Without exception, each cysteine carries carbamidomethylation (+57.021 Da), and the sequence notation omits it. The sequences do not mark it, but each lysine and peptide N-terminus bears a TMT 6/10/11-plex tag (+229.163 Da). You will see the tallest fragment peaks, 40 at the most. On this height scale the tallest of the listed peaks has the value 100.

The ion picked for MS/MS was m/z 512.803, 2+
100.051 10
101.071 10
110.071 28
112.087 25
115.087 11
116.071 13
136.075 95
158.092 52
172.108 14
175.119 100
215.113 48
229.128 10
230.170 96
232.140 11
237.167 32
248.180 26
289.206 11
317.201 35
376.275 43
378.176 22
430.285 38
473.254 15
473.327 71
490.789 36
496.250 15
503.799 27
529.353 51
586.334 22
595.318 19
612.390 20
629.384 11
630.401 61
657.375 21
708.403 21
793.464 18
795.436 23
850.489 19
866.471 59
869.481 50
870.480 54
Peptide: SLVTYGR, 99%
Modified residues: only the fixed ones; Monoisotopic mass: 1023.5916 Da; Intensity explained: 58%; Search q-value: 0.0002; Protein's organism: Oceanidesulfovibrio marinus; Neutral mass: 1023.591 Da
Peak assignments:
- imm(R-NH3), 112.09
- imm(Y), 136.08
- y1-NH3, 158.09
- y1, 175.12
- y2-NH3, 215.11
- intact tag, 230.17
- y2, 232.14
- a1, 289.21
- b1, 317.20
- y3-NH3, 378.18
- b2, 430.29
- y4, 496.25
- p-H2O²⁺, 503.80
- b3, 529.35
- y5, 595.32
- b4-H2O, 612.39
- b4, 630.40
- y6, 708.40
- b5, 793.46
- b6, 850.49

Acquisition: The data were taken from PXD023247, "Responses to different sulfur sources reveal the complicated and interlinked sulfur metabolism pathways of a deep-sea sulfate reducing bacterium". Organism: Oceanidesulfovibrio marinus. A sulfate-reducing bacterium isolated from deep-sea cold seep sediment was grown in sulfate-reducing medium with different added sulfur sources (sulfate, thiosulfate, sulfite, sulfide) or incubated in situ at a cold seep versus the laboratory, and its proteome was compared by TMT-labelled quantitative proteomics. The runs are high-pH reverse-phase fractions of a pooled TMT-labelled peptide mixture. The sample: run type: fraction series; strain: CS1; material: cells. Peptides were generated by digestion with trypsin. The measurements used Q Exactive Plus as the mass spectrometer and HCD for fragmentation.